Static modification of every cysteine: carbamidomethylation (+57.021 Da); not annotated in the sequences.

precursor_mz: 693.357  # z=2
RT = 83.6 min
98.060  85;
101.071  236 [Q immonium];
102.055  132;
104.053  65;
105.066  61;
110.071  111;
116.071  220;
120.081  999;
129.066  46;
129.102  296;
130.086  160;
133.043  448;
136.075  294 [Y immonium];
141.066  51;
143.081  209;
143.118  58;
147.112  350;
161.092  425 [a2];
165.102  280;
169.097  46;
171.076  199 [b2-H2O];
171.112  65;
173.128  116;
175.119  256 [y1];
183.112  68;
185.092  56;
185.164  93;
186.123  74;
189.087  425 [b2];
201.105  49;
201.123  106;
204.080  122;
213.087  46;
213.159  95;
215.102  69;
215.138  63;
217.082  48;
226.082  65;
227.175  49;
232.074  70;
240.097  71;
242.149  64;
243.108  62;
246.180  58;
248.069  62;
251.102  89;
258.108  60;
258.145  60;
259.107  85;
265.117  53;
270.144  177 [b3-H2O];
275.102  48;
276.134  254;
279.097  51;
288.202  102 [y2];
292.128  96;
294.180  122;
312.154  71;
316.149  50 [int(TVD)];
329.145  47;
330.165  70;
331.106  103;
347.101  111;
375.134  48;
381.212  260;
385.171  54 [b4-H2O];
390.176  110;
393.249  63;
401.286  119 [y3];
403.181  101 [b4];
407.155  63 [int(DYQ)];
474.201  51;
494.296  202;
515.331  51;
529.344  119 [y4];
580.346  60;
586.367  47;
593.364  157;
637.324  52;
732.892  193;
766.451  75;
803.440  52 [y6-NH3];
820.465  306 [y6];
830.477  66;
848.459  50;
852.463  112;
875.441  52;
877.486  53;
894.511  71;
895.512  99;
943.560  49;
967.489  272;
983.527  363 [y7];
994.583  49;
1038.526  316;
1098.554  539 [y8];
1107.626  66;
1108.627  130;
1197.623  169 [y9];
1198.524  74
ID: STVDYQYQLLR (0.99)
PTMs: none | Molecular formula: C62H96N16O20 | Calculated monoisotopic mass: 1384.6987 Da | Matched intensity: 30% | Bond coverage: 8 of 10 | Neutral mass: 1384.699 Da | Residues whose order the peaks leave open: S1-T2, Q6-Y7

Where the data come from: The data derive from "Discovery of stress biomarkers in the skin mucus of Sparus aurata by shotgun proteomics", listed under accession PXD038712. Taxon: Sparus aurata. Recorded for this sample: material: skin mucus; treatment: hypoxia. The digest was prepared with trypsin. Run on Q Exactive.